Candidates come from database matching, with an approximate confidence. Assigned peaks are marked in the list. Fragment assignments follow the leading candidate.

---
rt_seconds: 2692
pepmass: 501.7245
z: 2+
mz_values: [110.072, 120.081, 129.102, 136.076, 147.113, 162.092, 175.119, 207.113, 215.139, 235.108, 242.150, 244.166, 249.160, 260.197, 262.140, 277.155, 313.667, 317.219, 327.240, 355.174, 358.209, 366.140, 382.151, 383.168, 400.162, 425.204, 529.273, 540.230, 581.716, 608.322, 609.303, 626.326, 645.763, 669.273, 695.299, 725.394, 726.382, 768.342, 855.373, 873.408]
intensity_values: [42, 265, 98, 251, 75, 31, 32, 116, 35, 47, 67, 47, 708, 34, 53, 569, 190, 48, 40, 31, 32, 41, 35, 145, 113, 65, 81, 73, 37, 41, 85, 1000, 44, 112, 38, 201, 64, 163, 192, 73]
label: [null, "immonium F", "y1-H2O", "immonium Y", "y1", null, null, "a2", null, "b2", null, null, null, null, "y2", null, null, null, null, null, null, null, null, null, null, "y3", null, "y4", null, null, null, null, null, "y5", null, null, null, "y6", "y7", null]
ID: FSVEDYDK
Est. probability: 99%
Lower-ranked matches: nothing close
Modified residues: none
Molecular formula: C45H63N9O17
Error: +0.3 ppm
Explained intensity: 28%
Specificity: one end was not made by the enzyme
Order not shown by the fragments: none

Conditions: The material is from Moorella thermoacetica ATCC 39073. The peptides come from proteins digested with trypsin. The measurements used Orbitrap Fusion Lumos as the mass spectrometer and HCD for fragmentation.